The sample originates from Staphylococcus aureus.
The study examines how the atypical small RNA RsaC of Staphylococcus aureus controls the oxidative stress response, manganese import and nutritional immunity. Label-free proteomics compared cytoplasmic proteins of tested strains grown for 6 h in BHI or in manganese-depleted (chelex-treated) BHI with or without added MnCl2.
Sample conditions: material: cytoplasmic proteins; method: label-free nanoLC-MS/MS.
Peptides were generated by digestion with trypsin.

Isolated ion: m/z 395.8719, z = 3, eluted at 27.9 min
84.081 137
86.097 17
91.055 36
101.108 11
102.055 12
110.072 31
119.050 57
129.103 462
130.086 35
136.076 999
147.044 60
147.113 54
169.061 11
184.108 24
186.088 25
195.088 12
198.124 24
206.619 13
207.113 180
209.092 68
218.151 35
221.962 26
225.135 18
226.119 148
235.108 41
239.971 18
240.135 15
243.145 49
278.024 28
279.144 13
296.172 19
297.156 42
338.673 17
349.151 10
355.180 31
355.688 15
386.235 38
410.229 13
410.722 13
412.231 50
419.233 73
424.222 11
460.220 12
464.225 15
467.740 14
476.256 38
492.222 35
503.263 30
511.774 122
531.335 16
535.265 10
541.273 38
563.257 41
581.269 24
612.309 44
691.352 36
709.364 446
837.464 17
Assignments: immonium Y at 136.076, y1-18 at 129.103, y7 at 709.364, a2 at 207.113, immonium K-17 at 84.081, y10(2+) at 511.774, y8(2+) at 419.233, y1 at 147.113, y4 at 412.231, NK internal at 243.145, y6 at 612.309, b2 at 235.108, PAEGHA internal at 563.257, y9(2+) at 476.256, y5 at 541.273, y7-18 at 691.352, y2 at 218.151, y1-17 at 130.086, PAEGH internal at 492.222, immonium H at 110.072, y10-17(2+) at 503.263, AN internal at 186.088, y8 at 837.464, y9-17(2+) at 467.740, y8-17(2+) at 410.722, y8-18(2+) at 410.229, y4(2+) at 206.619, immonium E at 102.055, GH internal at 195.088, b4-17 at 460.220, immonium K at 101.108, b3 at 349.151
Ranking:
#1 YANKPAEGHAK, probability 99%
PTMs: none | Precursor mass error: +0.0 ppm | Intensity explained: 80% | Source protein: Large ribosomal subunit protein uL3 (rplC, P60448) | Species: Staphylococcus aureus | Order not shown by the fragments: G8-H9